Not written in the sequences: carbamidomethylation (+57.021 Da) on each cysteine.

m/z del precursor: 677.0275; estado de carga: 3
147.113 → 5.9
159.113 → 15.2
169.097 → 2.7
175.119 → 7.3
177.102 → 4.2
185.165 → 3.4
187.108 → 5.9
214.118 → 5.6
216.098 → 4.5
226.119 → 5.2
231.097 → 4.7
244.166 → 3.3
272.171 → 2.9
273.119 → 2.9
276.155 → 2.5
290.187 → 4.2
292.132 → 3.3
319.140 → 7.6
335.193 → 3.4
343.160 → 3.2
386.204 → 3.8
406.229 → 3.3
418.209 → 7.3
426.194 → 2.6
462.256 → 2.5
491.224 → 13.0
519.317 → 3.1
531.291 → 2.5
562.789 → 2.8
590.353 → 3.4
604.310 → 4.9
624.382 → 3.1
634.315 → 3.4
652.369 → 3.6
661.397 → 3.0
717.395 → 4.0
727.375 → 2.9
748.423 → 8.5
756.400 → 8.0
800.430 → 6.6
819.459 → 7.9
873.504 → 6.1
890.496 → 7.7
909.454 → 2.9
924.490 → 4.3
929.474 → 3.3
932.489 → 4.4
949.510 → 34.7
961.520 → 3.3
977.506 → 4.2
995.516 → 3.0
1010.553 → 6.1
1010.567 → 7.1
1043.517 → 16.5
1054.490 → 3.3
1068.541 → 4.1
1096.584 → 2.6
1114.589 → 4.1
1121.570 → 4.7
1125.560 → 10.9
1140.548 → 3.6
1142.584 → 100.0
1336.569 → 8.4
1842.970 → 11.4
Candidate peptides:
1) SVSTRPQPAGSAAASAALASTK | 99%
Mods: none | Chemical formula: C84H145N27O31 | Explained intensity: 26% | Bonds covered: 13 of 21 | Stretches of unproven order: S1-V2, S3-R5, P6-Q7, P8-A9, G10-S11, S15-A16, S20-T21
Matched peaks:
159.113  a2
1842.970  y20
748.423  y8
756.400  b7
819.459  y9
890.496  y10
147.113  y1
187.108  b2
214.118  AAA internal
226.119  PAG internal
1121.570  b12-H2O
216.098  AGS internal
924.490  b9
1068.541  b11
590.353  y6
335.193  y3
406.229  y4
519.317  y5
169.097  b2-H2O
531.291  b5

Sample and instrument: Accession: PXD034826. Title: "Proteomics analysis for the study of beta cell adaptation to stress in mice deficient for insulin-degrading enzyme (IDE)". Sample from Mus musculus. Sample conditions: strain: NOD; material: pancreatic islets. For digestion, trypsin was used. Recorded on timsTOF. Processing: isotope clusters collapsed and converted to charge 1; other peaks left as measured.